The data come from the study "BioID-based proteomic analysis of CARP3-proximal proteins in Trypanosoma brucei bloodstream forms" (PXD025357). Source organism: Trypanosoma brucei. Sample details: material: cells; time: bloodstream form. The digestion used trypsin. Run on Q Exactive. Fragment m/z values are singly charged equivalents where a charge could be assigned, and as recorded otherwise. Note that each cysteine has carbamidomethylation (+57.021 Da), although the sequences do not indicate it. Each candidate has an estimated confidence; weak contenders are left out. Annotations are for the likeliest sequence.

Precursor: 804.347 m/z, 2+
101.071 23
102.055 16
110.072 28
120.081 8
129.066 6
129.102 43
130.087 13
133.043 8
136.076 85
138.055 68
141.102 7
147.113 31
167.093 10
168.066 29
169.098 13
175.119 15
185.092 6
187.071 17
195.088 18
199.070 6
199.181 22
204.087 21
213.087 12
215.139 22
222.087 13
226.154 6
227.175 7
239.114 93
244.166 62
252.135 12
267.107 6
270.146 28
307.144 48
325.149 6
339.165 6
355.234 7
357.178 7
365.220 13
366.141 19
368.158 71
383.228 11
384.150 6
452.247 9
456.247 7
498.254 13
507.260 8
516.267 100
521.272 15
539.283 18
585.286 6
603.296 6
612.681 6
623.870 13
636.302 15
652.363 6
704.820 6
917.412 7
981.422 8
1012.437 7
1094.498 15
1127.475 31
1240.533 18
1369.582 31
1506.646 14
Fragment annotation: b2+ (239.114) | b3+ (368.158) | y2+ (307.144) | y1-H2O+ (129.102) | y1+ (147.113) | y11+ (1369.582) | y9+ (1127.475) | H immonium (110.072) | y10+ (1240.533) | E immonium (102.055) | y5+ (636.302) | y12+ (1506.646) | y1-NH3+ (130.087) | y4+ (507.260) | C(cam) immonium (133.043) | F immonium (120.081) | y8+ (1012.437)
Leading candidate: THEIDFNDESICK
Estimated confidence: 90%
Other contenders: none found
PTMs: only the fixed ones; Cleavages seen: 9 of 12; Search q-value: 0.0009; Species: Trypanosoma brucei; Measured neutral mass: 1606.679 Da; Order taken from the database: F6-D8, S10-I11